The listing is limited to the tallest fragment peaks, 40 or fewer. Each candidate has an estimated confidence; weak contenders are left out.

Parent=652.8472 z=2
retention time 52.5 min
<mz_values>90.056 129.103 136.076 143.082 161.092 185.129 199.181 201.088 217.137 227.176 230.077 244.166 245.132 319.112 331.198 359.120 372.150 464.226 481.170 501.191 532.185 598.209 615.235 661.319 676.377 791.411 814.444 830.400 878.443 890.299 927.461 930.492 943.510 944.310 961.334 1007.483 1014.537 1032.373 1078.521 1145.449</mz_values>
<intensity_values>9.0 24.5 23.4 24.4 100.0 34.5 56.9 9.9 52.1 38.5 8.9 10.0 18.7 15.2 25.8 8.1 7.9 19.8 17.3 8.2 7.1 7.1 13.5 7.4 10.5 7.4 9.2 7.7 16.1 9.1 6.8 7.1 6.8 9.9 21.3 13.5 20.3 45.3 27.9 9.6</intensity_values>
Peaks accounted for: 676.377 [y6]; 791.411 [y7 +D]; 878.443 [y8 +S]; 1007.483 [y9 +E]; 1078.521 [y10 +A]; 227.176 [b2 +IL]; 814.444 [y8-CH4SO]; 199.181 [a2]
First choice: ILAESDGIM[Oxidation]IAR - 90%
PTMs: oxidation on M9
Theoretical neutral mass: 1303.6806 Da
Error: -0.6 ppm
Intensity explained: 23%
Protein match: Pyruvate kinase (PF3D7_0626800, C6KTA4)
Precursor neutral mass: 1303.680 Da

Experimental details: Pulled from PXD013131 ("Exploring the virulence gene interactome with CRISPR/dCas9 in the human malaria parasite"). The sample derives from Plasmodium falciparum 3D7. Recorded for this sample: strain: 3D7. Enzyme used for proteolysis: trypsin. How were the spectra acquired? On Q Exactive HF-X, using HCD.